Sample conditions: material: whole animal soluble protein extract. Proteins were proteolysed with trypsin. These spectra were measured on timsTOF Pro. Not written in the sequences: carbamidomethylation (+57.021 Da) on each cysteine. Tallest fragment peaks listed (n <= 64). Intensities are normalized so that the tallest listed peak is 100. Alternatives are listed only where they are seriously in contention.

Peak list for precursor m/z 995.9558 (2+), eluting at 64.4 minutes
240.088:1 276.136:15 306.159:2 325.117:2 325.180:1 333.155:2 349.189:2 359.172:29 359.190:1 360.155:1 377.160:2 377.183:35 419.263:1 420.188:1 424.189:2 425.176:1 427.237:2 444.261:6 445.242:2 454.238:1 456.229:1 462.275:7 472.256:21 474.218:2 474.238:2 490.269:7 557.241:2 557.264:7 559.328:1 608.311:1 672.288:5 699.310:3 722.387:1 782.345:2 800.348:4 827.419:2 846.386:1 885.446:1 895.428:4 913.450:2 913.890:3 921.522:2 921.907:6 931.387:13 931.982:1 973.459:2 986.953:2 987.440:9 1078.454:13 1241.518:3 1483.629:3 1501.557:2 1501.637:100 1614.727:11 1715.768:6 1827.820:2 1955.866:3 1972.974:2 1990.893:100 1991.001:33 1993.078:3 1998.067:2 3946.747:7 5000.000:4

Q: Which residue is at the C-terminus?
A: That is arginine (R).

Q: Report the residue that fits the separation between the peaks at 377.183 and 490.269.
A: A difference of 113.086 is observed; it matches leucine or isoleucine (L/I), residue mass 113.084.

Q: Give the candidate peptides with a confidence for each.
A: FQTIPYYFMQDHNMR [99%]

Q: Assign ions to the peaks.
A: 1990.89 = p, 1501.64 = y11, 377.18 = b3, 359.17 = b3-18, 472.26 = b4-18, 276.14 = b2, 931.39 = y7, 1078.45 = y8, 1614.73 = y12, 987.44 = p-17^2+, 490.27 = b4, 462.28 = a4, 557.26 = y4, 1715.77 = y13, 672.29 = y5, 800.35 = y6, 895.43 = b7-18, 1483.63 = y11-18, 913.89 = y14-17^2+, 1241.52 = y9, 986.95 = p-18^2+, 913.45 = b7, 782.35 = y6-18, 306.16 = y2, 349.19 = a3, 424.19 = PYY internal, 360.16 = b3-17, 885.45 = a7

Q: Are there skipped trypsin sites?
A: Count: 0.

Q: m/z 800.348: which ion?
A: The identity of the m/z 800.348 peak is y6: the last 6 residues (QDHNMR), charge 1+.

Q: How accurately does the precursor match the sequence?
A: Theory gives m/z 995.9506; the error is then +5.3 ppm.

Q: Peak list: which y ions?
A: y2, y4, y5, y6, y7, y8, y9, y11, y12 and y13.